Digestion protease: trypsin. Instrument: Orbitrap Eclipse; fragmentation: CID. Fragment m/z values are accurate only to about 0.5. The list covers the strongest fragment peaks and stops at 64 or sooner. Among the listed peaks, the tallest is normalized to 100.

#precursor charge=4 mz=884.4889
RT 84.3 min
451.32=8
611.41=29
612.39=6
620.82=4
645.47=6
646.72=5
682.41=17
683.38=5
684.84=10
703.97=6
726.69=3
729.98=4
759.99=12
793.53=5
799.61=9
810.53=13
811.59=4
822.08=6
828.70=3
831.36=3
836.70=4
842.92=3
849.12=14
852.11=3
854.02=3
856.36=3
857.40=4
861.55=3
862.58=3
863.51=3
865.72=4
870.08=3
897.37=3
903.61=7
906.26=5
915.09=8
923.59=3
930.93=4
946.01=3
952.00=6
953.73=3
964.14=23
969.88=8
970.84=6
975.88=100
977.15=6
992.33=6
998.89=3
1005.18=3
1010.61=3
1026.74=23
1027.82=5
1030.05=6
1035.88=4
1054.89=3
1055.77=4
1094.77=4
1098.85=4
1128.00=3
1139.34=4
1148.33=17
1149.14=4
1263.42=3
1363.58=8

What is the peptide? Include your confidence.
[TMTpro]-SC[Carbamidomethyl]NC[Carbamidomethyl]LLLK[TMTpro]VNQIGSVTESLQAC[Carbamidomethyl]K[TMTpro]
P(correct): 0.99

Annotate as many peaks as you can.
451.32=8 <y1>
611.41=29 <y2>
612.39=6 <y2 isotope>
620.82=4 <?>
645.47=6 <?>
646.72=5 <?>
682.41=17 <y3>
683.38=5 <y3 isotope>
684.84=10 <?>
703.97=6 <?>
726.69=3 <?>
729.98=4 <?>
759.99=12 <?>
793.53=5 <?>
799.61=9 <?>
810.53=13 <y4>
811.59=4 <y4 isotope>
822.08=6 <?>
828.70=3 <?>
831.36=3 <?>
836.70=4 <?>
842.92=3 <?>
849.12=14 <b9^2+>
852.11=3 <?>
854.02=3 <?>
856.36=3 <?>
857.40=4 <?>
861.55=3 <?>
862.58=3 <?>
863.51=3 <?>
865.72=4 <?>
870.08=3 <?>
897.37=3 <?>
903.61=7 <?>
906.26=5 <?>
915.09=8 <?>
923.59=3 <y5>
930.93=4 <?>
946.01=3 <?>
952.00=6 <?>
953.73=3 <?>
964.14=23 <?>
969.88=8 <y15^2+ or b11^2+>
970.84=6 <?>
975.88=100 <b21^3+>
977.15=6 <?>
992.33=6 <?>
998.89=3 <?>
1005.18=3 <?>
1010.61=3 <y6>
1026.74=23 <b12^2+>
1027.82=5 <?>
1030.05=6 <?>
1035.88=4 <?>
1054.89=3 <?>
1055.77=4 <?>
1094.77=4 <?>
1098.85=4 <b14^2+>
1128.00=3 <?>
1139.34=4 <?>
1148.33=17 <b15^2+>
1149.14=4 <?>
1263.42=3 <b17^2+>
1363.58=8 <?>